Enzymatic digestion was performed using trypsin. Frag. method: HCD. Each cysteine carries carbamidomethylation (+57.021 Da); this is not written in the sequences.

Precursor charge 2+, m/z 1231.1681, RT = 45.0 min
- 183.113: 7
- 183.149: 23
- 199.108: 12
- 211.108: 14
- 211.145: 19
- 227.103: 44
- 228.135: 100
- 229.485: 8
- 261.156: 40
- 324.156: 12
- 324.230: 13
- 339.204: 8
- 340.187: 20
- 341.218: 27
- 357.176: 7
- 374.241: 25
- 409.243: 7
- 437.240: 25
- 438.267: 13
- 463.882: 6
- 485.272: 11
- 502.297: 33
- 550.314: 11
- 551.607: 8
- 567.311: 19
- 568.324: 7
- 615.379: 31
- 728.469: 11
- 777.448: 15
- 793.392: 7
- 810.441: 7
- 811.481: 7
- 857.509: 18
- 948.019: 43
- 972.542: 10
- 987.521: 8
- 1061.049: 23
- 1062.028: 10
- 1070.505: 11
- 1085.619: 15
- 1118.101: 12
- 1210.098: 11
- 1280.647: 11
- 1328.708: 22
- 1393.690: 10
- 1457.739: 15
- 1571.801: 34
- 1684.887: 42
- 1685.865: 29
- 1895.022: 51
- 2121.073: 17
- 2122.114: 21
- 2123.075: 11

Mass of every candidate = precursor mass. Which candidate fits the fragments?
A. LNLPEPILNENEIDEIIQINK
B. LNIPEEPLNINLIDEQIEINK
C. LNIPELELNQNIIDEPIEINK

A (LNLPEPILNENEIDEIIQINK).

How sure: secure
Explained peaks: 261.156 y2, 374.241 y3, 502.297 y4, 615.379 y5, 728.469 y6, 857.509 y7, 972.542 y8, 1085.619 y9, 1328.708 y11, 1457.739 y12, 1571.801 y13, 1684.887 y14, 1895.022 y16, 948.019 y16(2+), 2121.073 y18, 1061.049 y18(2+), 228.135 b2, 341.218 b3, 438.267 b4, 567.311 b5, 777.448 b7, 485.272 y4-17, 211.108 b2-17, 183.149 internal LP-28, 199.108 internal PE-28, 211.145 internal LP, 227.103 internal PE, 324.156 internal PEP, 324.230 internal PIL, 340.187 internal LPE, 357.176 internal LNE, 437.240 internal LPEP